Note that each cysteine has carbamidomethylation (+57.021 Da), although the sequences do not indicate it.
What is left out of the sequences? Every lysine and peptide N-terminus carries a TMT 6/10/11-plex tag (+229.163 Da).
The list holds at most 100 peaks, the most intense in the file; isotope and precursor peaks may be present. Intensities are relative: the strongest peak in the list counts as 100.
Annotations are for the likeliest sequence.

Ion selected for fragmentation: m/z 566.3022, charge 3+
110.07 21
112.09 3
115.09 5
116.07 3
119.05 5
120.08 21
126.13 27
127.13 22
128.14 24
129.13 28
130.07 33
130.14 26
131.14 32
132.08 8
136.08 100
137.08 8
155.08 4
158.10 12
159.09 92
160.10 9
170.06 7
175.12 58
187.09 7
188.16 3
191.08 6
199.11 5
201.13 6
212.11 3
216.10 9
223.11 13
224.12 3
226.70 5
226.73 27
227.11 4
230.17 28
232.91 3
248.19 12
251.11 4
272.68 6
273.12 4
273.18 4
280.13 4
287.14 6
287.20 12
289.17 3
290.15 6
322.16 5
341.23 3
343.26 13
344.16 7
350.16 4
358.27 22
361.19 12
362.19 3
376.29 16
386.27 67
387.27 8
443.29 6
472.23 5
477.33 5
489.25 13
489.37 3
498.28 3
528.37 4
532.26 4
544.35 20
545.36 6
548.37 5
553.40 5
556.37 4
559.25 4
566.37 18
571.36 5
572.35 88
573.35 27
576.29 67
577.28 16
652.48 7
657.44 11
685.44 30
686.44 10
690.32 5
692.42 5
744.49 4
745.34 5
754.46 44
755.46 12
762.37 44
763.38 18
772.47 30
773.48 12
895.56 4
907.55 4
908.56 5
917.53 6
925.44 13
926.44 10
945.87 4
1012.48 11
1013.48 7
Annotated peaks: 175.12 y_1 | 290.15 y_2 | 361.19 y_3 | 489.25 y_4 | 576.29 y_5 | 762.37 y_6 | 925.44 y_7 | 1012.48 y_8 | 287.20 b_1 | 386.27 b_2 | 572.35 b_3 | 685.44 b_4 | 772.47 b_5 | 158.10 y_1-NH3 | 273.12 y_2-NH3 | 344.16 y_3-NH3 | 472.23 y_4-NH3 | 559.25 y_5-NH3 | 280.13 y_5-NH3^2 | 745.34 y_6-NH3 | 754.46 b_5-H2O | 917.53 b_6-H2O | 358.27 a_2 | 544.35 a_3 | 657.44 a_4 | 744.49 a_5 | 201.13 internal-IS | 216.10 internal-SQ | 223.11 internal-SY-CO | 251.11 internal-SY | 287.14 internal-SQA | 322.16 internal-YW-CO | 350.16 internal-YW | 112.09 immonium R-NH3 | 136.08 immonium Y | 159.09 immonium W | 230.17 tag ion | 126.13 reporter | 127.13 reporter | 128.14 reporter | 129.13 reporter | 130.14 reporter | 131.14 reporter | 137.08 immonium Y 13C | 160.10 immonium W 13C | 224.12 internal-SY-CO 13C | 362.19 y_3 13C | 387.27 b_2 13C | 545.36 a_3 13C | 573.35 b_3 13C | 577.28 y_5 13C | 686.44 b_4 13C | 755.46 b_5-H2O 13C | 763.38 y_6 13C | 773.48 b_5 13C | 926.44 y_7 13C | 1013.48 y_8 13C
Plausible peptides:
  GVWISYWSQADR [0.99]
Mods: only the fixed ones
Monoisotopic mass: 1695.8572 Da
Error: +16.2 ppm
Matched intensity: 79%
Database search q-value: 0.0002
Measured neutral mass: 1695.885 Da
Order not shown by the fragments: none

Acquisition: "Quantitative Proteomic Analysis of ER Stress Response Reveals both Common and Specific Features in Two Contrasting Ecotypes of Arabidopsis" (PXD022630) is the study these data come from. organism=Arabidopsis thaliana. The protease here was trypsin. Data were collected with HCD fragmentation on Q Exactive.